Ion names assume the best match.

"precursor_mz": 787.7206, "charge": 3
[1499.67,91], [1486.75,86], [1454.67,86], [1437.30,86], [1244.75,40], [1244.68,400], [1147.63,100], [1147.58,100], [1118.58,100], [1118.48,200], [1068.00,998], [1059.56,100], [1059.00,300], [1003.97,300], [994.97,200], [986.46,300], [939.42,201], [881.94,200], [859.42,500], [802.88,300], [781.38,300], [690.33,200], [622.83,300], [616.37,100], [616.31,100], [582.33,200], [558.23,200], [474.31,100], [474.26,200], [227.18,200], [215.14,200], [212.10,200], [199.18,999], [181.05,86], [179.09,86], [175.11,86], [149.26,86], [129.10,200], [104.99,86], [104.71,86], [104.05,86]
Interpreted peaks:
- imm. M, 104.05
- y1-H2O, 129.10
- a2, 199.18
- b2, 227.18
- y11 2+, 622.83
- y14 2+, 802.88
- y15 2+, 859.42
- b8, 986.46
- y17-NH3 2+, 994.97
- y18-H2O 2+, 1059.00
- y18 2+, 1068.00
Ranked matches:
* IIEQC(+57.02)INDMPEGPVKVEDFK (prob. 90%)
Modified residues: carbamidomethylation on C5
Elemental formula: C103H165N25O34S2
Bond coverage: 5 of 19
Observed mass: 2360.140 Da
Residues whose order the peaks leave open: E3-C5, N7-D8, P10-K20

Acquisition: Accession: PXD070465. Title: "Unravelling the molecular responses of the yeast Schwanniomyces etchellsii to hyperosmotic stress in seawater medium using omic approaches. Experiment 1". enzyme=trypsin. Data acquired on TripleTOF 6600+.